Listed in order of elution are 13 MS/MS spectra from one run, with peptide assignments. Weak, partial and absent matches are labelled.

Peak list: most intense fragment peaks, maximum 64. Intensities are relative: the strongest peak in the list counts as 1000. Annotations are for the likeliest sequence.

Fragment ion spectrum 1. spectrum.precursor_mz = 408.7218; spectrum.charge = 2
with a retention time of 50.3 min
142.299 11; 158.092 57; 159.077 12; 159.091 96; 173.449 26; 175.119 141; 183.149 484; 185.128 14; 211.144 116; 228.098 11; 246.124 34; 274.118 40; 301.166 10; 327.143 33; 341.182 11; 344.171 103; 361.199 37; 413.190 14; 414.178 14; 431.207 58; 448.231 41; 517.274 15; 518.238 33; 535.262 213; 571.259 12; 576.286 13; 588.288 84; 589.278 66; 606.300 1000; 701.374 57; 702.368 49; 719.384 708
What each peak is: 158.092 is y1-NH3, 159.077 is internal AS, 159.091 is W immonium, 175.119 is y1, 183.149 is a2, 185.128 is internal LA, 211.144 is b2, 246.124 is internal SW-CO, 274.118 is internal SW, 344.171 is y2-NH3, 361.199 is y2, 431.207 is y3-NH3, 448.231 is y3, 518.238 is y4-NH3, 535.262 is y4, 588.288 is y5-H2O, 589.278 is y5-NH3, 606.300 is y5, 701.374 is y6-H2O, 719.384 is y6
Sequences that fit:
  PLASSWR (prob. 99%)
Error: +0.1 ppm

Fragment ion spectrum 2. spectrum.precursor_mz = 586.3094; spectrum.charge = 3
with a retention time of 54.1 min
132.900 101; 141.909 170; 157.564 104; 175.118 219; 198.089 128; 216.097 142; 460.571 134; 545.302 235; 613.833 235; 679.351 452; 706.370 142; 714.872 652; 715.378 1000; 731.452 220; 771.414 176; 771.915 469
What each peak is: 175.118 is y1, 198.089 is b2-H2O, 216.097 is b2, 545.302 is y10²⁺, 613.833 is y11²⁺, 679.351 is y12²⁺, 714.872 is y13²⁺, 715.378 is y13²⁺ isotope, 731.452 is y6, 771.414 is y14²⁺
Sequences that fit:
  NTIAMHSGVDTSVLRR (prob. 90%)
Error: +0.8 ppm

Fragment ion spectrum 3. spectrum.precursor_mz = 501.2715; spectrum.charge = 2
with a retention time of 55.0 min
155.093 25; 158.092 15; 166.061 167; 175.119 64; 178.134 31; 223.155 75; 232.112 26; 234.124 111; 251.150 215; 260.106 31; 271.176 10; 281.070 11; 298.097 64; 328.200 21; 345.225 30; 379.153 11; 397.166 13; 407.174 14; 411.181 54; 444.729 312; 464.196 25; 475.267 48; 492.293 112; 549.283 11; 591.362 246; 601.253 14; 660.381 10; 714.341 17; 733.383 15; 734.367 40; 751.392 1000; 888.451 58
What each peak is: 158.092 is y1-NH3, 175.119 is y1, 223.155 is a2, 232.112 is internal C(cam)V-CO, 251.150 is b2, 260.106 is internal C(cam)V, 271.176 is y2-NH3, 298.097 is internal HC(cam), 328.200 is y3-NH3, 345.225 is y3, 397.166 is internal HC(cam)V, 407.174 is internal C(cam)VF, 411.181 is b3, 444.729 is y7²⁺, 464.196 is internal C(cam)VFG, 475.267 is y4-NH3, 492.293 is y4, 591.362 is y5, 714.341 is b6, 734.367 is y6-NH3, 751.392 is y6, 888.451 is y7
Sequences that fit:
  IHC(cam)VFGIR (prob. 99%)
Error: +0.8 ppm

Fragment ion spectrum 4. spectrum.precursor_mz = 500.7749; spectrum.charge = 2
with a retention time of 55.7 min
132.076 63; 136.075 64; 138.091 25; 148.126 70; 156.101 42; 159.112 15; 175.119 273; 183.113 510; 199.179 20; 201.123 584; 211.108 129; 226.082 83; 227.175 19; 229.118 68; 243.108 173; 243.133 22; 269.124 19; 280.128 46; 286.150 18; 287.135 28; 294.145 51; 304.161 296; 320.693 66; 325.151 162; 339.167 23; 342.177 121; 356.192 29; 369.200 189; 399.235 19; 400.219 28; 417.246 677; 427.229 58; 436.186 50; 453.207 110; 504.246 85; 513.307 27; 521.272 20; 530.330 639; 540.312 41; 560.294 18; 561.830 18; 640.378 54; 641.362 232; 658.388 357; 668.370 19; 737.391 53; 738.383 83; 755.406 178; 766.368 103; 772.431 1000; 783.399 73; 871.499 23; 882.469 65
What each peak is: 175.119 is y1, 199.179 is internal LL-CO, 201.123 is a2, 211.108 is b2-H2O, 227.175 is internal LL, 229.118 is b2, 243.108 is internal NQ, 243.133 is internal LE, 286.150 is y2-H2O, 287.135 is y2-NH3, 304.161 is y2, 320.693 is y5-H2O²⁺, 325.151 is b3-H2O, 342.177 is internal VNQ, 356.192 is internal NQL, 399.235 is y3-H2O, 400.219 is y3-NH3, 417.246 is y3, 453.207 is b4-H2O, 513.307 is y4-NH3, 530.330 is y4, 640.378 is y5-H2O, 641.362 is y5-NH3, 658.388 is y5, 755.406 is y6-NH3, 772.431 is y6, 871.499 is y7
Sequences that fit:
  EVNQLLER (prob. 99%)
Error: +0.3 ppm

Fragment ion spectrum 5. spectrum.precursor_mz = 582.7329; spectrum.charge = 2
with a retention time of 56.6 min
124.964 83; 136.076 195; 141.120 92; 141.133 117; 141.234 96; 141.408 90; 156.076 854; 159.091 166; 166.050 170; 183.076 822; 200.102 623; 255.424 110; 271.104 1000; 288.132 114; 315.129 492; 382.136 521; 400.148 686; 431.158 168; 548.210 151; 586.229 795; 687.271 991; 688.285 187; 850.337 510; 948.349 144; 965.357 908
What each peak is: 136.076 is Y immonium, 156.076 is y1, 159.091 is W immonium, 183.076 is b2-NH3, 200.102 is b2, 271.104 is y2, 288.132 is internal TW, 315.129 is b3, 382.136 is y3-H2O, 400.148 is y3, 431.158 is internal WED, 586.229 is y4, 687.271 is y5, 850.337 is y6, 965.357 is y7
Sequences that fit:
  AQDYTWEDH (prob. 99%)
Error: -0.6 ppm

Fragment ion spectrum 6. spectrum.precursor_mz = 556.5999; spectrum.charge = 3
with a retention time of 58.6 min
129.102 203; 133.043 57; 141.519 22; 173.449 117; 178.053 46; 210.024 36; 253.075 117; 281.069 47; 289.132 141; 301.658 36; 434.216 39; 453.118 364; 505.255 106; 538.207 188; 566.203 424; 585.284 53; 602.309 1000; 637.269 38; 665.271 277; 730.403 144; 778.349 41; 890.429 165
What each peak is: 133.043 is C(cam) immonium, 253.075 is a2, 281.069 is b2, 289.132 is internal C(cam)K, 301.658 is y5²⁺, 434.216 is y3, 453.118 is b4, 505.255 is y4, 538.207 is a5, 566.203 is b5, 585.284 is y5-NH3, 602.309 is y5, 665.271 is b6, 730.403 is y6, 778.349 is b7, 890.429 is y7
Sequences that fit:
  C(pyrocam)HGDIVIC(cam)KPAVC(cam)R (prob. 75%)
  anything else (prob. 25%)

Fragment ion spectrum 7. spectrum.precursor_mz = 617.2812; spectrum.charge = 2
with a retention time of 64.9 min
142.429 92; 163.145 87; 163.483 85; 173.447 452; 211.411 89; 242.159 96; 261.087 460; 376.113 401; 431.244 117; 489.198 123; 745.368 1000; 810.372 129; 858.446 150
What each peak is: 261.087 is b2, 376.113 is b3, 489.198 is b4, 745.368 is y7, 858.446 is y8
Sequences that fit:
  MEDLDQSPLVS (prob. 30%)
  anything else (prob. 70%)

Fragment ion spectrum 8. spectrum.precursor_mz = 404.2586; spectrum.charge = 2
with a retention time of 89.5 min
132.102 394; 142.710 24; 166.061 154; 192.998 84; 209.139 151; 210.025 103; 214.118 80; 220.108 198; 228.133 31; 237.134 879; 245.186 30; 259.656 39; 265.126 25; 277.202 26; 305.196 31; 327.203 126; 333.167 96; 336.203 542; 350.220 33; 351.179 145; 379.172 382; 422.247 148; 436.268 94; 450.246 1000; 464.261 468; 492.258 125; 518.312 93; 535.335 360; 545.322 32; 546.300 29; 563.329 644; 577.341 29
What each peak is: 132.102 is y1, 209.139 is a2, 214.118 is internal VN, 228.133 is internal NL, 237.134 is b2, 245.186 is y2, 327.203 is internal VNL, 336.203 is b3, 351.179 is internal HVN, 450.246 is b4, 464.261 is internal HVNL, 535.335 is a5, 545.322 is b5-H2O, 546.300 is b5-NH3, 563.329 is b5
Sequences that fit:
  VHVNLLL (prob. 98%)
Error: +1.5 ppm

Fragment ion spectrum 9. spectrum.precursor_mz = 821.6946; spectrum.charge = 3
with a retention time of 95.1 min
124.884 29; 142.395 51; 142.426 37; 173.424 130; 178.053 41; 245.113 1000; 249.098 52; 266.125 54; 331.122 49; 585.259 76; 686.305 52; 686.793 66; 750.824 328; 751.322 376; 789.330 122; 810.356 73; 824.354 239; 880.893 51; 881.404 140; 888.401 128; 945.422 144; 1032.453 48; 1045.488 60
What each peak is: 245.113 is y2, 249.098 is b2-NH3, 266.125 is b2, 331.122 is internal TGGD, 585.259 is b10²⁺, 686.305 is b12²⁺, 750.824 is b13²⁺, 751.322 is y14-NH3²⁺, 789.330 is b6, 824.354 is b14²⁺, 880.893 is b15²⁺, 888.401 is b7, 945.422 is b8, 1032.453 is b9
Sequences that fit:
  HQC(cam)SYLVGSHMAEFLQTGGDPE (prob. 99%)
Error: -0.5 ppm

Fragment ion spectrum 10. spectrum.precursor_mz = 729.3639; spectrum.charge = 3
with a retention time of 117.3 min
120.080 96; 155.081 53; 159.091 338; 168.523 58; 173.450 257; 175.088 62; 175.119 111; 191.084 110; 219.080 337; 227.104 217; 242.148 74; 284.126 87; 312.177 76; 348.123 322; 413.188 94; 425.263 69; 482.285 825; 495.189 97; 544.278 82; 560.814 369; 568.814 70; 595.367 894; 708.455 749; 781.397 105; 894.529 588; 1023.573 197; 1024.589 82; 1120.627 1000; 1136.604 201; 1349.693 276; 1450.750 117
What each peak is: 120.080 is F immonium, 155.081 is b2-CH4SO, 159.091 is W immonium, 175.119 is y1, 191.084 is a2, 219.080 is b2, 227.104 is internal PE, 242.148 is internal LQ, 284.126 is b3-CH4SO, 312.177 is y2, 348.123 is b3, 425.263 is y3, 482.285 is y4, 495.189 is b4, 544.278 is b5-CH4SO, 560.814 is y9²⁺, 595.367 is y5, 708.455 is y6, 781.397 is y14-NH3²⁺, 894.529 is y7, 1023.573 is y8, 1120.627 is y9, 1349.693 is y12, 1450.750 is y13
Sequences that fit:
  M(ox)AEFLQTGGDPEWLLGLHR (prob. 99%)
Error: +3.3 ppm

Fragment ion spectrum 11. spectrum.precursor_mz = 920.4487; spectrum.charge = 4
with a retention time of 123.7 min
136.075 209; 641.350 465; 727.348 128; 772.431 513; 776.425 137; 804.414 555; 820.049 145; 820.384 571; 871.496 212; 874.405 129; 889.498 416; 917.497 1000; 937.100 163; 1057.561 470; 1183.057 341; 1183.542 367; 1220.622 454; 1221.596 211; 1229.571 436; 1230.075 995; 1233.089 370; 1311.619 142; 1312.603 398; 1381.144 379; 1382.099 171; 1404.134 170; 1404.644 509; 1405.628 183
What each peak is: 136.075 is Y immonium, 641.350 is b5, 727.348 is b17³⁺, 772.431 is y6, 804.414 is b6, 820.049 is b19³⁺, 820.384 is b19³⁺ isotope, 871.496 is y7, 874.405 is b20³⁺, 889.498 is a7, 917.497 is b7, 1057.561 is y9, 1183.057 is y19²⁺, 1220.622 is y10, 1229.571 is b19²⁺, 1230.075 is b19²⁺ isotope, 1312.603 is y21²⁺, 1381.144 is y22²⁺, 1404.134 is b22²⁺, 1404.644 is b22²⁺ isotope
Sequences that fit:
  RAIWNYIHC(cam)VFGIRYDDYDYGEVNQLLER picked at isotope +1 (prob. 90%)

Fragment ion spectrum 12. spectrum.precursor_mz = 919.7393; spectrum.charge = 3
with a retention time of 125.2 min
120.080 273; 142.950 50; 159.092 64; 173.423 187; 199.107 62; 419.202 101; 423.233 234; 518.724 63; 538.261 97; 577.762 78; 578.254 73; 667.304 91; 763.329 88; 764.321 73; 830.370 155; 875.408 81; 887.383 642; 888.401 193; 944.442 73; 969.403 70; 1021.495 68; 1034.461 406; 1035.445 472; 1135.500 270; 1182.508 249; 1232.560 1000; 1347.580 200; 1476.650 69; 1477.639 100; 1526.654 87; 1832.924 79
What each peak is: 120.080 is F immonium, 199.107 is internal PT, 419.202 is b4, 423.233 is y3, 538.261 is y4, 667.304 is y5, 763.329 is b13²⁺, 830.370 is y6, 875.408 is b8, 887.383 is y7, 1034.461 is y8, 1035.445 is b9, 1135.500 is y9, 1182.508 is b10, 1232.560 is y10, 1347.580 is y11, 1476.650 is y12
Sequences that fit:
  PSPHPDMLC(cam)FVEDPTFGYEDFTR (prob. 99%)
Error: +2.7 ppm

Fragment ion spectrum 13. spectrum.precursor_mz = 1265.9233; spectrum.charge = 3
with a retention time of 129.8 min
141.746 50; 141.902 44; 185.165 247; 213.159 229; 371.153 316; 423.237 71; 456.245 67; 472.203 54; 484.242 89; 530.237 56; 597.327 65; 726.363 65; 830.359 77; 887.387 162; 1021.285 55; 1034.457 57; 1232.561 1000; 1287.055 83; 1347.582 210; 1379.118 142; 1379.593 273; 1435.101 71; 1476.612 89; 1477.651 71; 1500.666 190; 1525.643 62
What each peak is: 185.165 is a2, 213.159 is b2, 371.153 is internal PSAD, 423.237 is y3, 484.242 is internal PSADI, 597.327 is internal PSADIL, 830.359 is y6, 887.387 is y7, 1034.457 is y8, 1232.561 is y10, 1287.055 is y21²⁺, 1347.582 is y11, 1379.118 is y23²⁺, 1435.101 is y24-NH3²⁺, 1476.612 is y12
Sequences that fit:
  LVTPSADILEPSPHPDMLC(cam)FVEDPTFGYEDFTR (prob. 90%)
Error: -0.1 ppm

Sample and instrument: Species of origin: Homo sapiens. Experimental condition: strain: HepG2; material: cell lysate; extract: anti-Flag pull-down; time: 24 h after adenovirus. Digestion enzyme: trypsin. Peptides were fragmented with HCD and the spectra were recorded on Orbitrap Fusion.